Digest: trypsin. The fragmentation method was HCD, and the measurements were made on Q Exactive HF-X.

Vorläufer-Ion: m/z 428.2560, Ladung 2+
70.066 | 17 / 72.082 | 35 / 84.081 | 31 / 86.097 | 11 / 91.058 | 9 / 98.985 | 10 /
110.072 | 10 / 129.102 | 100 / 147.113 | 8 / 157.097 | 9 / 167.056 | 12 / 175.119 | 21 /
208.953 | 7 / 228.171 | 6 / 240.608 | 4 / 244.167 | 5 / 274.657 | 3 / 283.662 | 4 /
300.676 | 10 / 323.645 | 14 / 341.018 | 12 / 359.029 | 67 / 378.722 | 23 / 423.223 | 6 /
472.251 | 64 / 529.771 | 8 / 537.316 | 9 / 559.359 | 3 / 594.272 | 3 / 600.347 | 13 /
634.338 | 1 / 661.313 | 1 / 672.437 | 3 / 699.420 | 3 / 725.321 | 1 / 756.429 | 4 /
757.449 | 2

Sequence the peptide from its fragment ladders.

The precursor ion (m/z 428.2560, charge 2+) has a neutral mass of 854.497 Da.

y ladder, read from the C-terminal end, beginning with water plus a proton (19.018):
y1 175.119: +156.101 = R
y? 472.251: +297.132 = an unassigned stretch
y? 600.347: +128.096 = K
y? 699.420: +99.073 = V
y? 756.429: +57.009 = G
Last y -> MH+ (whole peptide): 99.08 = V

From these steps alone: VGVK(297.132 Da)R.

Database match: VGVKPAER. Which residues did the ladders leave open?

- PAE: calculated 297.132, observed 297.132
The whole peptide comes to 854.497 Da, against 854.497 measured.

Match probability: 99%
Marked peaks: 129.102 = a2+, 472.251 = y4+, 72.082 = imm(V), 84.081 = imm(K-NH3), 378.722 = y7++, 175.119 = y1+, 70.066 = imm(P), 600.347 = y5+, 300.676 = y5++, 157.097 = b2+, 228.171 = a3+, 756.429 = y7+, 699.420 = y6+